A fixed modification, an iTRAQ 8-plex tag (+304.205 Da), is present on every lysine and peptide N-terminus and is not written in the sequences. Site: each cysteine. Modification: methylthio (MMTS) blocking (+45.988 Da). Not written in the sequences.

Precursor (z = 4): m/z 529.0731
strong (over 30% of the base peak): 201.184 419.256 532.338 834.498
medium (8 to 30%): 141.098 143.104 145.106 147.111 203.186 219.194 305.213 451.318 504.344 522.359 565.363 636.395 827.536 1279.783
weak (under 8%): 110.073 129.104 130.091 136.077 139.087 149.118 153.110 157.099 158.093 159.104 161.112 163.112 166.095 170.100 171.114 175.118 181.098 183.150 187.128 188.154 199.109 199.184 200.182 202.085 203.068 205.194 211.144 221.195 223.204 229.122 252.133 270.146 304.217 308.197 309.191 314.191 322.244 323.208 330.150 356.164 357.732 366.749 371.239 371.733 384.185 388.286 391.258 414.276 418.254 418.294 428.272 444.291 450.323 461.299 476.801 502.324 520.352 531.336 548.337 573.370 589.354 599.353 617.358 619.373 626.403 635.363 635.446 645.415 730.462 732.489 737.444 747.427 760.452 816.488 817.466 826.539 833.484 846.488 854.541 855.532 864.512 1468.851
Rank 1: NILDSKPTANK
Est. probability: 0.99
Modifications: only the fixed ones
Elemental formula: C72[13C]21H161N24[15N]3O27
Cleavages seen: 9 of 10
Organism: Homo sapiens
Neutral mass: 2112.263 Da
Stretches of unproven order: S5-K6
Assignments: internal-PT-CO at 171.11, internal-PT-H2O at 181.10, internal-PT at 199.11, internal-DS at 203.07, internal-PTA-H2O at 252.13, internal-PTA at 270.15, whole tag at 305.21, internal-PTAN at 384.19, a1 at 391.26, b1 at 419.26, y1 at 451.32, a2 at 504.34, b2 at 532.34, y2-NH3 at 548.34, y2 at 565.36, internal-DSK-H2O at 617.36, y3-NH3 at 619.37, internal-DSK at 635.36, y3 at 636.40, b3 at 645.42, y4 at 737.44, b4 at 760.45, y5-H2O at 816.49, y5-NH3 at 817.47, y5 at 834.50, b6 at 1279.78, y8 at 1468.85

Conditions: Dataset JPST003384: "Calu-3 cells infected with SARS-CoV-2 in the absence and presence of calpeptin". The material is from Homo sapiens. Sample details: strain: Calu-3; material: cells. Enzyme: trypsin. Spectra from TripleTOF 5600.